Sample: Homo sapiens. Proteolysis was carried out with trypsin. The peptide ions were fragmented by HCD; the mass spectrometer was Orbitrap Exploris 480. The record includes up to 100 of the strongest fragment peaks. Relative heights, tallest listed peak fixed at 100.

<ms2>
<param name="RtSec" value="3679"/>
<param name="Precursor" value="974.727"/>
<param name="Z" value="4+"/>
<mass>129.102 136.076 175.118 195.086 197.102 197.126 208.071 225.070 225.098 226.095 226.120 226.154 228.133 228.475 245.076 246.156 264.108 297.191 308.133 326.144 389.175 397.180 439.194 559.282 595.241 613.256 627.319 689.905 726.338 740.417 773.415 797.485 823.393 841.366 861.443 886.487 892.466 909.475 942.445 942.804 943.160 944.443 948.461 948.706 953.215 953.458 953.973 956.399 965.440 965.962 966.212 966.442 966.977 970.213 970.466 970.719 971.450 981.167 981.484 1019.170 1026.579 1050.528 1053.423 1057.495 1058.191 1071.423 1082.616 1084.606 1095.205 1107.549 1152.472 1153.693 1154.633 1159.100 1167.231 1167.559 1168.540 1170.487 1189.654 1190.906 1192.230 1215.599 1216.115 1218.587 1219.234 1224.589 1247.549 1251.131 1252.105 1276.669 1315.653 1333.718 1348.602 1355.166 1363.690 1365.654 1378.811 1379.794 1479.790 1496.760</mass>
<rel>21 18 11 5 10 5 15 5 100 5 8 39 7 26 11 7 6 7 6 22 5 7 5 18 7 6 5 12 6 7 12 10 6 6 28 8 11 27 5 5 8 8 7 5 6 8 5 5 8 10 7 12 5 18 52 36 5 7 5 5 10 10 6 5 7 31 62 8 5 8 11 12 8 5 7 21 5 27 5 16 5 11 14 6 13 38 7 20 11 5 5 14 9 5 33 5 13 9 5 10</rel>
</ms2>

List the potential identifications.
1. SHTASELDDDVPKANCLSTESTDTPKAPVITLPSEAR (prob. 99%)

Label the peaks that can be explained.
175.12 y1 | 197.10 a2 | 197.13 internal VP | 225.10 b2 | 226.15 internal PK | 246.16 y2 | 297.19 internal PKA | 308.13 b3-H2O | 326.14 b3 | 397.18 b4 | 559.28 y5 | 595.24 b6-H2O | 613.26 b6 | 689.91 y13^2 | 726.34 b7 | 740.42 y14^2 | 773.42 y7 | 841.37 b8 | 886.49 y8 | 909.48 y26^3 | 956.40 b9 | 970.21 precursor-H2O^4 | 970.47 precursor-NH3^4 | 970.72 precursor-NH3^4+i | 1019.17 y29^3 | 1050.53 y20^2 | 1053.42 b10-H2O | 1071.42 b10 | 1082.62 y10 | 1095.21 y31^3 | 1152.47 b11-H2O | 1167.23 y33^3 | 1167.56 y33^3+i | 1170.49 b11 | 1190.91 y34^3 | 1215.60 y23^2 | 1224.59 y35^3 | 1251.13 y24^2 | 1355.17 y26-NH3^2 | 1363.69 y26^2 | 1378.81 y13

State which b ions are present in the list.
b2, b3, b4, b6, b7, b8, b9, b10 and b11.

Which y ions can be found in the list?
y1, y2, y5, y7, y8, y10, y13, y14, y20, y23, y24, y26, y29, y31, y33, y34 and y35.

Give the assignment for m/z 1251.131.
The ion observed at m/z 1251.131 is y24^2. It represents the last 24 residues (ANCLSTESTDTPKAPVITLPSEAR), charge 2+.

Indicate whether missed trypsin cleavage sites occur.
Yes, 2: after K13 and K26.